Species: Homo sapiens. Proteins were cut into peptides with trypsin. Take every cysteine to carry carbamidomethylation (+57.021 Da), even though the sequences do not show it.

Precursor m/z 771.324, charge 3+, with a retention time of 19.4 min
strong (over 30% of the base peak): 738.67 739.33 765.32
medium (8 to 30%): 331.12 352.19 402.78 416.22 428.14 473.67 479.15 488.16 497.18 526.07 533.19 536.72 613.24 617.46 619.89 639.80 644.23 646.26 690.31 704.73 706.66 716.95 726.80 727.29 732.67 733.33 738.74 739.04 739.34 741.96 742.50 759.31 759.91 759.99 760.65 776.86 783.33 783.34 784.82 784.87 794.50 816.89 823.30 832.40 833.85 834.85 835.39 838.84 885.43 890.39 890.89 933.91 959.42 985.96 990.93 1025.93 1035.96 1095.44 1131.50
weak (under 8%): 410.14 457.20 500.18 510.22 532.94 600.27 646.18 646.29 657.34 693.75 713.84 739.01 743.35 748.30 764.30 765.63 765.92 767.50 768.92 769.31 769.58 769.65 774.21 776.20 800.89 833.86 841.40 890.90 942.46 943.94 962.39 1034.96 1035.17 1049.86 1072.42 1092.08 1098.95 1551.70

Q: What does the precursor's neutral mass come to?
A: 2310.950 Da, calculated as (m/z − 1.00728) × 3.

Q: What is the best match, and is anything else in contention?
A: EDSNSLTLNHEAEKEDS[Phospho]ADK (95%)

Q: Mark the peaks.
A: 500.18: y4, 1072.42: y9, 536.72: y9 2+, 726.80: y12 2+, 783.33: y13 2+, 833.85: y14 2+, 890.39: y15 2+, 933.91: y16 2+, 990.93: y17 2+, 533.19: b5, 646.26: b6, 784.87: b14 2+, 1025.93: b18 2+, 841.40: y15-H3PO4 2+, 428.14: b4-H2O, 1551.70: b14-NH3, 738.67: parent-H3PO4 3+, 765.32: parent-H2O 3+, 765.63: parent-NH3 3+, 416.22: int NSLT

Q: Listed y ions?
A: y4, y9, y12, y13, y14, y15, y16 and y17.

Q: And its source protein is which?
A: Rab9 effector protein with kelch motifs (RABEPK, Q7Z6M1), residues 312 to 331.

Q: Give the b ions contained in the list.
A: b5, b6, b14 and b18.

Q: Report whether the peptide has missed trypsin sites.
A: The sequence shows 1: after K14.